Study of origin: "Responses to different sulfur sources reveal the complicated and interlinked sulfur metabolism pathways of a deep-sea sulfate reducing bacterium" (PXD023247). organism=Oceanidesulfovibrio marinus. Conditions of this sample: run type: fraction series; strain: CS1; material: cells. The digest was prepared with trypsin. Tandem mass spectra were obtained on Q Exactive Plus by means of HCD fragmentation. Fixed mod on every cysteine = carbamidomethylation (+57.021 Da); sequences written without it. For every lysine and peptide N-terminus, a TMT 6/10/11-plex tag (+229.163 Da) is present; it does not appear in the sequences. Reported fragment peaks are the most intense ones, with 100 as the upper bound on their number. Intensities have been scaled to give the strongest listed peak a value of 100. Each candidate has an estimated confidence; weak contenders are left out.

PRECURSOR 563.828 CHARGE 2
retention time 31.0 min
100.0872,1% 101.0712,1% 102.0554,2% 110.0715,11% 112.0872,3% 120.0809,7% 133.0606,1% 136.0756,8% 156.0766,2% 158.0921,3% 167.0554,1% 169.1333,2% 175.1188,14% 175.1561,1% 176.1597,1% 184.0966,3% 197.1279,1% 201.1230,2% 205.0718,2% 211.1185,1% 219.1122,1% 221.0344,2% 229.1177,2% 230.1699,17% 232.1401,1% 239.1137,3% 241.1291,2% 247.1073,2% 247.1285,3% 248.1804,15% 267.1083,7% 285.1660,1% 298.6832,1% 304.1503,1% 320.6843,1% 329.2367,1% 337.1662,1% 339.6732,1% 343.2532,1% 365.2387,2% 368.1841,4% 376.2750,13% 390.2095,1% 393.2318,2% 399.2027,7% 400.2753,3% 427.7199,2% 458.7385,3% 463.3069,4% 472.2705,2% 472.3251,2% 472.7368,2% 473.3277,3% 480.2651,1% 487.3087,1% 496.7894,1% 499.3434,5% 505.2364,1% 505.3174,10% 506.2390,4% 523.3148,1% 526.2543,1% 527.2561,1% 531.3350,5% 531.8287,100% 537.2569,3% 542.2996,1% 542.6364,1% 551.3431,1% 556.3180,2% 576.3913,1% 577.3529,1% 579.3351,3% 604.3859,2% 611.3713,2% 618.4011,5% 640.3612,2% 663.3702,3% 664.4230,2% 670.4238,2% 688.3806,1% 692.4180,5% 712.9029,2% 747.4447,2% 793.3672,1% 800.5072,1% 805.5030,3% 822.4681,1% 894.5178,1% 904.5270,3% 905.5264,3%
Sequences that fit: {"YSVILM(+15.99)R": "90%"}
Modifications: oxidation on M6 | Observed mass: 1125.641 Da | Stretches of unproven order: none
Peaks accounted for:
- 531.8287: prec-CH4SO(2+)
- 230.1699: tag ion
- 175.1188: y1
- 136.0756: Imm-Y
- 692.4180: b4
- 579.3351: b3
- 158.0921: y1-NH3
- 112.0872: Imm-R-NH3
- 805.5030: b5
- 365.2387: a1
- 664.4230: a4
- 670.4238: y6-CH4SO
- 393.2318: b1
- 551.3431: a3
- 480.2651: b2